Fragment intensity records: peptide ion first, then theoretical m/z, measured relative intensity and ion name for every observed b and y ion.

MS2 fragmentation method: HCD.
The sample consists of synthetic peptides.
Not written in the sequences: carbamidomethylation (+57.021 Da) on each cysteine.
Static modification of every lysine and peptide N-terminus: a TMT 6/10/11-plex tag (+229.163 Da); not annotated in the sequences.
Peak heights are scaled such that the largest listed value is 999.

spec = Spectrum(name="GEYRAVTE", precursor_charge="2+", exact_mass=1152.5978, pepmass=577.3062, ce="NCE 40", mz_array=[148.060, 249.108, 287.192, 368.203, 403.722, 416.234, 453.256, 503.780, 579.298, 738.378, 867.421], intensity_array=[466, 955, 244, 755, 400, 910, 311, 266, 644, 999, 311], label=["y1", "y2", "b1", "b4 2+", "b5 2+", "b2", "b6 2+", "b7 2+", "b3", "y6", "y7"])

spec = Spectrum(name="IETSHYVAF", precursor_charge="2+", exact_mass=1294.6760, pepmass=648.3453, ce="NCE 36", mz_array=[166.086, 237.123, 343.254, 399.221, 472.297, 480.753, 530.287, 565.806, 573.345, 660.377, 797.435, 960.499], intensity_array=[30, 30, 30, 819, 50, 230, 50, 10, 130, 999, 420, 30], label=["y1", "y2", "b1", "b5 2+", "b2", "b6 2+", "b7 2+", "b8 2+", "b3", "b4", "b5", "b6"])

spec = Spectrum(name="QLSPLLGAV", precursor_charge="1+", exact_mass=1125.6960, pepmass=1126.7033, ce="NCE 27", mz_array=[358.229, 471.313, 558.345, 569.366, 656.398, 768.482, 881.566, 938.587, 1009.624], intensity_array=[260, 440, 999, 290, 60, 460, 929, 340, 569], label=["b1", "b2", "b3", "y6", "y7", "b5", "b6", "b7", "b8"])

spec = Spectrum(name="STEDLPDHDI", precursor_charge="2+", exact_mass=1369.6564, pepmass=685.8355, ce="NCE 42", mz_array=[132.102, 247.129, 317.202, 384.188, 418.250, 499.215, 547.292, 562.775, 596.267, 620.288, 662.319, 775.404, 872.456, 987.483], intensity_array=[10, 10, 60, 90, 50, 20, 90, 20, 50, 20, 999, 240, 10, 200], label=["y1", "y2", "b1", "y3", "b2", "y4", "b3", "b8 2+", "y5", "b9 2+", "b4", "b5", "b6", "b7"])

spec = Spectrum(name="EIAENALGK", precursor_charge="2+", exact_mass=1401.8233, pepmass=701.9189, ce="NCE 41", mz_array=[359.213, 376.276, 433.297, 472.297, 543.334, 546.381, 617.418, 672.377, 731.461, 786.419, 857.457, 860.504, 931.541, 970.541, 1027.562, 1044.625], intensity_array=[999, 290, 579, 460, 340, 300, 220, 360, 230, 450, 340, 140, 210, 140, 70, 140], label=["b1", "y1", "y2", "b2", "b3", "y3", "y4", "b4", "y5", "b5", "b6", "y6", "y7", "b7", "b8", "y8"])

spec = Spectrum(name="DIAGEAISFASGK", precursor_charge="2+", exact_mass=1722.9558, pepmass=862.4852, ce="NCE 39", mz_array=[345.197, 376.276, 433.297, 458.281, 520.329, 529.318, 586.340, 591.366, 715.382, 738.435, 786.419, 825.467, 899.504, 938.551, 986.536, 1009.588, 1133.604, 1138.631, 1195.652, 1204.641, 1266.689, 1291.673, 1348.695, 1379.773], intensity_array=[999, 200, 300, 430, 340, 330, 200, 290, 519, 180, 509, 440, 230, 130, 110, 130, 30, 40, 120, 60, 110, 30, 10, 60], label=["b1", "y1", "y2", "b2", "y3", "b3", "b4", "y4", "b5", "y5", "b6", "y6", "b7", "y7", "b8", "y8", "b9", "y9", "y10", "b10", "y11", "b11", "b12", "y12"])

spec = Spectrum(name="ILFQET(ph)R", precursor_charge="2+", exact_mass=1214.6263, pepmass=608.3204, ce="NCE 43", mz_array=[175.119, 343.254, 456.338, 603.407, 731.465, 860.508], intensity_array=[440, 999, 979, 529, 220, 60], label=["y1", "b1", "b2", "b3", "b4", "b5"])

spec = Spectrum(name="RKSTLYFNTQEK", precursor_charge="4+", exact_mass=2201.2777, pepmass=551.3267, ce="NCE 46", mz_array=[311.208, 348.903, 372.268, 376.276, 386.271, 403.257, 415.784, 466.308, 490.294, 505.318, 522.850, 523.977, 604.382, 633.377, 677.916, 734.425, 734.937, 848.468, 931.609, 1044.693, 1207.756], intensity_array=[100, 120, 10, 999, 70, 190, 20, 350, 80, 909, 589, 40, 639, 210, 150, 90, 240, 20, 30, 40, 30], label=["b4 3+", "b5 3+", "b2 2+", "y1", "b1", "b6 3+", "b3 2+", "b4 2+", "b8 3+", "y2", "b5 2+", "b9 3+", "b6 2+", "y3", "b7 2+", "y4", "b8 2+", "y5", "b4", "b5", "b6"])

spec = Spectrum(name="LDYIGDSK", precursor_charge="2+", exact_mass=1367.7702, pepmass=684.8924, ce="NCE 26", mz_array=[343.254, 376.276, 458.281, 463.308, 578.335, 621.345, 635.356, 734.429, 748.440, 791.450, 906.477, 911.504, 993.509, 1026.531], intensity_array=[240, 90, 699, 999, 60, 240, 350, 260, 180, 50, 829, 529, 50, 270], label=["b1", "y1", "b2", "y2", "y3", "b3", "y4", "b4", "y5", "b5", "b6", "y6", "b7", "y7"])

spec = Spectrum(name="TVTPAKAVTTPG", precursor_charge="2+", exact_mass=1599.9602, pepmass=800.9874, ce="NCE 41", mz_array=[173.092, 274.140, 331.218, 430.286, 487.298, 528.845, 531.334, 564.363, 613.897, 664.421, 699.424, 714.945, 902.551, 973.588, 1056.682, 1070.641, 1127.719, 1226.787, 1270.757, 1327.835], intensity_array=[500, 80, 869, 769, 200, 739, 999, 979, 579, 380, 230, 110, 130, 80, 90, 190, 110, 50, 20, 20], label=["y2", "y3", "b1", "b2", "y8 2+", "b6 2+", "b3", "b7 2+", "b8 2+", "b9 2+", "b5", "b10 2+", "y7", "y8", "b6", "y9", "b7", "b8", "y11", "b9"])

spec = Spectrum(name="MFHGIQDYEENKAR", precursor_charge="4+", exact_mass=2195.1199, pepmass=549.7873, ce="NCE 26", mz_array=[175.119, 323.173, 351.683, 359.232, 408.225, 423.753, 461.235, 472.255, 488.275, 498.930, 508.279, 529.768, 563.623, 569.806, 611.300, 627.320, 645.338, 650.998, 675.821, 691.349, 740.342, 747.891, 776.402, 815.444], intensity_array=[80, 310, 529, 60, 230, 50, 60, 130, 80, 20, 230, 190, 30, 250, 30, 400, 170, 30, 50, 999, 30, 190, 529, 40], label=["y1", "b3 2+", "b4 2+", "y4 2+", "b5 2+", "y5 2+", "y9 3+", "b6 2+", "y6 2+", "y10 3+", "b2", "b7 2+", "y12 3+", "y7 2+", "b8 2+", "y8 2+", "b3", "b12 3+", "b9 2+", "y9 2+", "b10 2+", "y10 2+", "y11 2+", "b5"])